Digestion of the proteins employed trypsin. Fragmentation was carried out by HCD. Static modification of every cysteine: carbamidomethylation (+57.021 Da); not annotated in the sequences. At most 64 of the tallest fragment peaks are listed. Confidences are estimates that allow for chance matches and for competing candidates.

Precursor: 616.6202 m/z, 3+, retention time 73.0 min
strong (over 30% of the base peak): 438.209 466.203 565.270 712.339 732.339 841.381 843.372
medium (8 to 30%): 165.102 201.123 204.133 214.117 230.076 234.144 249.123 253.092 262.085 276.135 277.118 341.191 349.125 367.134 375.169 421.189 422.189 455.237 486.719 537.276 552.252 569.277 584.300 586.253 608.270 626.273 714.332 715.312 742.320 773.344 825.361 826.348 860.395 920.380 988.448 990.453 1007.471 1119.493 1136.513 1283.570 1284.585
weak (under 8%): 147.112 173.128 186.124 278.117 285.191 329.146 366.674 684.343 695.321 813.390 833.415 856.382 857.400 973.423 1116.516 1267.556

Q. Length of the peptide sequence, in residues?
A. A total of 15 residues.

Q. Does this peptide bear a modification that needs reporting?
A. Negative.

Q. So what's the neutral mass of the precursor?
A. Using (m/z − 1.00728) × 3, the mass is 1846.839 Da.

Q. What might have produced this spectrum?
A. HDNVVFEFQYNNHGK
Probability: 99%

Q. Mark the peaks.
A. 147.11 (y1+ +K); 204.13 (y2+ +G); 341.19 (y3+ +H); 455.24 (y4+ +N); 569.28 (y5+ +N); 732.34 (y6+ +Y); 366.67 (y6++); 860.40 (y7+ +Q); 1007.47 (y8+ +F); 1136.51 (y9+ +E); 1283.57 (y10+ +F); 253.09 (b2+ +HD); 367.13 (b3+ +N); 466.20 (b4+ +V); 565.27 (b5+ +V); 712.34 (b6+ +F); 841.38 (b7+ +E); 421.19 (b7++); 988.45 (b8+ +F); 1116.52 (b9+ +Q); 186.12 (y2-H2O+); 438.21 (y4-NH3+); 552.25 (y5-NH3+); 715.31 (y6-NH3+); 843.37 (y7-NH3+); 422.19 (y7-NH3++); 1119.49 (y9-NH3+); 349.13 (b3-H2O+); 537.28 (a5+); 684.34 (a6+); 813.39 (a7+); 230.08 (internal DN); 249.12 (internal FE-CO); 276.14 (internal FQ); 277.12 (internal FE); 329.15 (internal DNV)
Probably co-isolated: VGGVM[Oxidation]FYNDSK (2+), giving 214.12 (b3+); 234.14 (y2+); 626.27 (y5+); 773.34 (y6+); 920.38 (y7+)